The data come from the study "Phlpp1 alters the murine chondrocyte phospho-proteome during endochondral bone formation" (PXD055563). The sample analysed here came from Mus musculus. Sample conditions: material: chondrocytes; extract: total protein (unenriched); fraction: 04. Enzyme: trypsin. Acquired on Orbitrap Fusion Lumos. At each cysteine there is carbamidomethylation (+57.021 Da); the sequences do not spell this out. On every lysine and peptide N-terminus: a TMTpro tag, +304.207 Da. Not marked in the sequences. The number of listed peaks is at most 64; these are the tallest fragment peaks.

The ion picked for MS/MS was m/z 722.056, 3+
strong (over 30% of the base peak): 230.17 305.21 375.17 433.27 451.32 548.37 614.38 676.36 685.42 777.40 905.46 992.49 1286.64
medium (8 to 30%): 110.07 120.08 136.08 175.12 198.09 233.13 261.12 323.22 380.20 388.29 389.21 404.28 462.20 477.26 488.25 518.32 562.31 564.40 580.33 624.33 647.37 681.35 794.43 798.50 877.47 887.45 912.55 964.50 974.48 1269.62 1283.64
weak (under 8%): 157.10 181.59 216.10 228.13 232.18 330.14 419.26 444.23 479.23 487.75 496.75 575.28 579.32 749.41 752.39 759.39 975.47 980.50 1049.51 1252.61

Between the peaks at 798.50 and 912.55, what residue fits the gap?
For a gap of 114.05, the match is asparagine (N), with residue mass 114.04.

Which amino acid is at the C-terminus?
Residue: lysine (K).

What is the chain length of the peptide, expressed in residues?
13 residues long.

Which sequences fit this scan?
QENTQSPYNLAYK
Assignment confidence: very strong

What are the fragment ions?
{"immonium Y": 136.08, "int. NT-H2O": 198.09, "int. NT": 216.10, "int. NL": 228.13, "int. PY-CO": 233.13, "int. PY": 261.12, "whole tag": 305.21, "int. PYN": 375.17, "b1": 433.27, "y1": 451.32, "int. SPYN": 462.20, "int. PYNL": 488.25, "b2": 562.31, "y2": 614.38, "b3": 676.36, "y3": 685.42, "a4": 749.41, "b4-H2O": 759.39, "b4": 777.40, "y4": 798.50, "a5": 877.47, "b5-H2O": 887.45, "b5": 905.46, "y5": 912.55, "a6": 964.50, "b6-H2O": 974.48, "b6-NH3": 975.47, "b6": 992.49, "b8": 1252.61}

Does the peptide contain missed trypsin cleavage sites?
It has none.

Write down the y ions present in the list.
y1, y2, y3, y4 and y5.

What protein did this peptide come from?
Renin receptor (Atp6ap2, Q9CYN9), residues 286 to 298.